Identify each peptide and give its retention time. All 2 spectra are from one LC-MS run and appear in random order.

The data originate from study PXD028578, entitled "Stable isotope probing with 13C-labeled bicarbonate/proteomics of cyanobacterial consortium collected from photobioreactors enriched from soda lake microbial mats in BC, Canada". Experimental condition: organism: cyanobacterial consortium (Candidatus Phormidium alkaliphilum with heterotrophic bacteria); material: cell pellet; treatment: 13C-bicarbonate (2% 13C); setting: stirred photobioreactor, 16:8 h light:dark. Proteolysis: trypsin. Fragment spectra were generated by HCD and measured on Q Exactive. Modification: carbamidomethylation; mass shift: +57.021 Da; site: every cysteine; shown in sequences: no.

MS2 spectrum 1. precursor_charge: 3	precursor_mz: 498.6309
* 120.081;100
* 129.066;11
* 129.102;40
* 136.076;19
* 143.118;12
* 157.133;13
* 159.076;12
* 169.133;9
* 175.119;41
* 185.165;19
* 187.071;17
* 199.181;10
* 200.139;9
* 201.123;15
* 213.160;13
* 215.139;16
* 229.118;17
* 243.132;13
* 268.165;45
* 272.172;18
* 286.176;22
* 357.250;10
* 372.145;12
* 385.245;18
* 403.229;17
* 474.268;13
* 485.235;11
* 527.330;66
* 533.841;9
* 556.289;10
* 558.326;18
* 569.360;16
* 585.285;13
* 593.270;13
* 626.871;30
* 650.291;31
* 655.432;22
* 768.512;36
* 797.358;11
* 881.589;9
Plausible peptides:
- GAIDAANILKPALAR: 99%
Explained peaks: 527.330 (y5), 175.119 (y1), 768.512 (y7), 626.871 (y12++), 655.432 (y6), 569.360 (y11++), 129.066 (b2), 533.841 (y10++), 881.589 (y8)
RT (min): 133.0

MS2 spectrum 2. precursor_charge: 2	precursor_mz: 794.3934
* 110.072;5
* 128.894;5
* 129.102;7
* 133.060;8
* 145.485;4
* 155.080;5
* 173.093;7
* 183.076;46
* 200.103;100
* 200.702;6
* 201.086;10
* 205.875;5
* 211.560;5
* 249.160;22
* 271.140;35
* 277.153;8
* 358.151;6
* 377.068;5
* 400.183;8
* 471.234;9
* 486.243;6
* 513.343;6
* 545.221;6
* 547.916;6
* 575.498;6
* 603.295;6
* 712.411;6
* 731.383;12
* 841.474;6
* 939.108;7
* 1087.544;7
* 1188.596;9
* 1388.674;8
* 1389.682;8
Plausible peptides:
- AQAETNEIKGHYLN: 99%
Explained peaks: 200.103 (b2), 183.076 (b2-NH3), 271.140 (b3), 249.160 (YL-CO internal), 731.383 (y6), 201.086 (AE internal), 471.234 (GHYL internal), 1188.596 (y10), 1389.682 (y12 isotope), 1388.674 (y12), 133.060 (y1), 400.183 (b4), 277.153 (YL internal), 173.093 (AE-CO internal), 1087.544 (y9), 486.243 (KGHY internal), 603.295 (y5), 358.151 (GHY internal), 110.072 (Imm-H)
RT (min): 62.9